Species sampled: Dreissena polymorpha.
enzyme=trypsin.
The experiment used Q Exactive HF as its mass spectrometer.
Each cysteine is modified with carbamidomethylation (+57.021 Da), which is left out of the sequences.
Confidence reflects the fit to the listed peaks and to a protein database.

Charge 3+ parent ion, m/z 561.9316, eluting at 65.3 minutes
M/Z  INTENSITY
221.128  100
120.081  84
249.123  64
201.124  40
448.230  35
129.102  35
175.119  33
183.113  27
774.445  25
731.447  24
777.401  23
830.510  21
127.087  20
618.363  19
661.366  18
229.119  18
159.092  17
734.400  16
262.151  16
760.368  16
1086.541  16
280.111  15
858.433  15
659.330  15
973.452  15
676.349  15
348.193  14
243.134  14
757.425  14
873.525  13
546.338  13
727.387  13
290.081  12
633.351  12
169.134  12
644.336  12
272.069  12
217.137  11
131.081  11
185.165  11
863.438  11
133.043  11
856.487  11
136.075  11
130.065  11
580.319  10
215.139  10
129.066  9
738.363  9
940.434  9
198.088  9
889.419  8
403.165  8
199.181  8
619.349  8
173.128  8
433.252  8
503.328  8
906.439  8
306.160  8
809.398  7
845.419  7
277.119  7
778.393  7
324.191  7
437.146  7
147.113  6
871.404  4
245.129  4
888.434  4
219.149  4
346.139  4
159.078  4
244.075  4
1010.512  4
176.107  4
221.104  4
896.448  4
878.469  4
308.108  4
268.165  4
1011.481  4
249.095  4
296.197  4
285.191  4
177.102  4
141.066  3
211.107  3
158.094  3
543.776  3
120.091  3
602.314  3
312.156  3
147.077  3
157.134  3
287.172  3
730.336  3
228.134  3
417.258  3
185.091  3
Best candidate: EVIECFETGK(carb)WSR - 90%
Mods: carbamylation on K10 | Elemental formula: C73H110N20O24S | Calculated monoisotopic mass: 1682.7723 Da | Precursor mass error: +0.4 ppm | Intensity explained: 29% | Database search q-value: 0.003 | Residues the ladder does not order: E1-V2, I3-F6, G9-K10
Fragment ions:
ion	m/z
imm F	120.081
imm C(cam)	133.043
y1-NH3+	158.094
imm W	159.092
y1+	175.119
a2+	201.124
b2-H2O+	211.107
b2+	229.119
y2+	262.151
b3-H2O+	324.191
IEC internal	403.165
ECF internal	437.146
y3+	448.230
y5-NH3+	659.330
y5+	676.349
y6-NH3+	760.368
y6+	777.401
y7-H2O+	888.434
y7-NH3+	889.419
y7+	906.439